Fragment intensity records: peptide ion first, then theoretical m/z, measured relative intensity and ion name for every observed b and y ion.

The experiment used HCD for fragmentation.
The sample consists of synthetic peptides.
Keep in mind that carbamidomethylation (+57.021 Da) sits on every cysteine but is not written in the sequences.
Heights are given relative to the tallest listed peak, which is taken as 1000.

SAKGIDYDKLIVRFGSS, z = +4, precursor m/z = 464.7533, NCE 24
[
106.050 = 350 "y1"
159.076 = 44 "b2"
193.082 = 66 "y2"
250.103 = 6 "y3"
286.656 = 87 "b6++"
326.674 = 8 "y6++"
344.193 = 17 "b4"
368.187 = 9 "b7++"
383.216 = 6 "y7++"
397.172 = 31 "y4"
402.224 = 5 "b11+++"
425.701 = 27 "b8++"
428.903 = 12 "y11+++"
439.758 = 7 "y8++"
457.277 = 78 "b5"
467.245 = 18 "y12+++"
487.280 = 177 "b13+++"
489.748 = 27 "b9++"
503.806 = 14 "y9++"
536.303 = 41 "b14+++"
546.290 = 171 "b10++"
553.273 = 106 "y5"
555.310 = 273 "b15+++"
561.319 = 78 "y10++"
566.646 = 87 "y15+++"
572.304 = 136 "b6"
584.321 = 1000 "b16+++"
590.325 = 162 "y16+++"
602.832 = 116 "b11++"
642.851 = 122 "y11++"
652.341 = 122 "y6"
700.364 = 73 "y12++"
735.367 = 16 "b7"
765.425 = 24 "y7"
850.394 = 42 "b8"
878.509 = 9 "y8"
978.489 = 18 "b9"
]

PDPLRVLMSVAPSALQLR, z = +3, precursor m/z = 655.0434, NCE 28
[
104.051 = 18 "immonium M"
175.119 = 15 "y1"
213.087 = 137 "b2"
288.203 = 11 "y2"
290.166 = 2 "b5++"
339.700 = 12 "b6++"
344.211 = 4 "y6++"
392.737 = 589 "y7++"
396.242 = 44 "b7++"
416.262 = 23 "y3"
428.256 = 143 "y8++"
461.763 = 75 "b8++"
505.279 = 215 "b9++"
529.346 = 45 "y4"
554.813 = 93 "b10++"
579.325 = 19 "b5"
590.331 = 109 "b11++"
600.383 = 65 "y5"
638.858 = 4 "b12++"
678.393 = 24 "b6"
687.415 = 120 "y6"
784.468 = 1000 "y7"
791.477 = 47 "b7"
827.495 = 4 "y15++"
855.505 = 241 "y8"
876.022 = 276 "y16++"
922.518 = 46 "b8"
933.535 = 47 "y17++"
954.573 = 21 "y9"
1009.550 = 102 "b9"
1041.605 = 34 "y10"
1108.618 = 111 "b10"
1172.646 = 12 "y11"
1179.655 = 167 "b11"
]

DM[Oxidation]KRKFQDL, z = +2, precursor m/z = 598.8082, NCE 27
[
132.102 = 60 "y1"
247.129 = 48 "y2"
375.187 = 69 "y3"
467.777 = 69 "y7++"
475.747 = 471 "b7++"
533.261 = 1000 "b8++"
541.295 = 597 "y8++"
650.351 = 64 "y5"
675.361 = 110 "b5"
806.452 = 67 "y6"
822.429 = 124 "b6"
934.547 = 98 "y7"
]

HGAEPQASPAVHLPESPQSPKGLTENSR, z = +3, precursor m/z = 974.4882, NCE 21
[
195.088 = 164 "b2"
266.125 = 134 "b3"
376.194 = 70 "y3"
395.167 = 884 "b4"
591.786 = 518 "b12++"
620.279 = 56 "b6"
648.328 = 935 "b13++"
657.344 = 112 "y12++"
691.316 = 71 "b7"
700.860 = 359 "y13++"
761.376 = 88 "b15++"
778.348 = 111 "b8"
804.892 = 207 "b16++"
813.908 = 967 "y15++"
870.450 = 292 "y16++"
917.448 = 189 "b18++"
938.979 = 176 "y17++"
946.438 = 52 "b10"
960.964 = 210 "b19++"
1001.537 = 144 "y9"
1045.506 = 145 "b11"
1072.558 = 221 "y20++"
1073.537 = 102 "b21++"
1088.569 = 63 "y10"
1102.048 = 63 "b22++"
1116.074 = 113 "y21++"
1151.593 = 53 "y22++"
1158.590 = 57 "b23++"
1182.565 = 72 "b12"
1264.149 = 1000 "y24++"
1273.635 = 53 "b25++"
1295.649 = 160 "b13"
1313.681 = 104 "y12"
1328.670 = 105 "y25++"
1364.188 = 208 "y26++"
1392.699 = 74 "y27++"
1392.702 = 74 "b14"
1521.745 = 87 "b15"
1626.808 = 341 "y15"
]

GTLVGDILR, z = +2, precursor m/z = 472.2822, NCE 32
[
159.076 = 68 "b2"
175.119 = 160 "y1"
272.160 = 99 "b3"
288.203 = 30 "y2"
371.229 = 17 "b4"
401.287 = 192 "y3"
516.314 = 77 "y4"
573.336 = 1000 "y5"
672.404 = 580 "y6"
785.488 = 156 "y7"
]

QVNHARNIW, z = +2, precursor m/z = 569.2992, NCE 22
[
205.097 = 126 "y1"
228.134 = 127 "b2"
318.181 = 45 "y2"
342.177 = 49 "b3"
398.714 = 27 "y6++"
410.712 = 95 "b7++"
455.736 = 194 "y7++"
467.254 = 1000 "b8++"
479.236 = 46 "b4"
505.270 = 57 "y8++"
550.273 = 52 "b5"
588.325 = 106 "y4"
659.362 = 197 "y5"
706.374 = 25 "b6"
796.421 = 138 "y6"
820.417 = 25 "b7"
910.464 = 340 "y7"
933.501 = 71 "b8"
]

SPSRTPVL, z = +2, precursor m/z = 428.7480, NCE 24
[
132.102 = 563 "y1"
185.092 = 166 "b2"
231.170 = 15 "y2"
265.140 = 56 "b5++"
272.124 = 13 "b3"
313.666 = 570 "b6++"
328.223 = 85 "y3"
363.201 = 1000 "b7++"
385.232 = 645 "y7++"
428.225 = 48 "b4"
529.273 = 259 "b5"
585.372 = 38 "y5"
672.404 = 503 "y6"
725.394 = 979 "b7"
769.457 = 65 "y7"
]

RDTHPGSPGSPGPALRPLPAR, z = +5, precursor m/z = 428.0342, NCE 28
[
172.108 = 13 "y3++"
175.119 = 80 "y1"
246.156 = 13 "y2"
255.625 = 21 "b4++"
304.151 = 10 "b5++"
330.878 = 296 "y9+++"
331.490 = 22 "b10+++"
332.662 = 35 "b6++"
343.209 = 28 "y3"
376.178 = 365 "b7++"
382.237 = 520 "y11+++"
411.247 = 10 "y12+++"
411.769 = 61 "y7++"
447.288 = 192 "y8++"
453.215 = 487 "b9++"
495.814 = 907 "y9++"
496.731 = 287 "b10++"
510.242 = 51 "b4"
524.325 = 1000 "y10++"
553.346 = 70 "y5"
572.851 = 780 "y11++"
573.768 = 12 "b12++"
616.367 = 42 "y12++"
644.878 = 30 "y13++"
664.316 = 53 "b6"
751.348 = 194 "b7"
905.422 = 27 "b9"
]

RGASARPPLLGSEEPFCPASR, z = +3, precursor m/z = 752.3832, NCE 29
[
175.119 = 393 "y1"
300.172 = 160 "b6++"
417.700 = 159 "y7++"
430.241 = 181 "y4"
590.271 = 100 "y5"
646.857 = 424 "b13++"
711.378 = 1000 "b14++"
731.853 = 102 "y13++"
759.905 = 155 "b15++"
833.439 = 384 "b16++"
834.393 = 857 "y7"
913.454 = 511 "b17++"
942.475 = 99 "y17++"
963.435 = 287 "y8"
1041.015 = 251 "b20++"
1050.021 = 567 "y20++"
1092.478 = 141 "y9"
1236.531 = 219 "y11"
1349.615 = 199 "y12"
]

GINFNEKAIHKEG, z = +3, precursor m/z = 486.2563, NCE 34
[
171.113 = 619 "b2"
205.082 = 80 "y2"
235.622 = 38 "y4++"
285.156 = 115 "b3"
292.164 = 20 "y5++"
327.682 = 49 "y6++"
333.177 = 905 "y3"
391.730 = 67 "y7++"
456.251 = 79 "y8++"
470.236 = 701 "y4"
513.272 = 346 "y9++"
583.320 = 182 "y5"
586.807 = 510 "y10++"
643.828 = 1000 "y11++"
654.357 = 321 "y6"
782.452 = 243 "y7"
911.495 = 150 "y8"
1025.537 = 332 "y9"
]

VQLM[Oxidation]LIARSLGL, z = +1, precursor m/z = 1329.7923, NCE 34
[
228.134 = 1000 "b2"
341.218 = 948 "b3"
389.239 = 181 "y4"
488.254 = 575 "b4"
545.341 = 451 "y5"
601.338 = 530 "b5"
616.378 = 599 "y6"
729.462 = 411 "y7"
842.546 = 917 "y8"
]

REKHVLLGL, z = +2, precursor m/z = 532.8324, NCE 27
[
132.102 = 105 "y1"
189.123 = 51 "y2"
302.207 = 92 "y3"
325.690 = 33 "b5++"
382.232 = 335 "b6++"
414.246 = 49 "b3"
415.292 = 32 "y4"
438.774 = 1000 "b7++"
467.285 = 277 "b8++"
551.305 = 59 "b4"
650.373 = 121 "b5"
763.457 = 192 "b6"
876.541 = 39 "b7"
]

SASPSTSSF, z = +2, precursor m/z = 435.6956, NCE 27
[
159.076 = 245 "b2"
166.086 = 1000 "y1"
246.108 = 95 "b3"
253.118 = 302 "y2"
340.150 = 33 "y3"
343.161 = 15 "b4"
531.241 = 52 "b6"
618.273 = 33 "b7"
625.283 = 105 "y6"
712.315 = 54 "y7"
]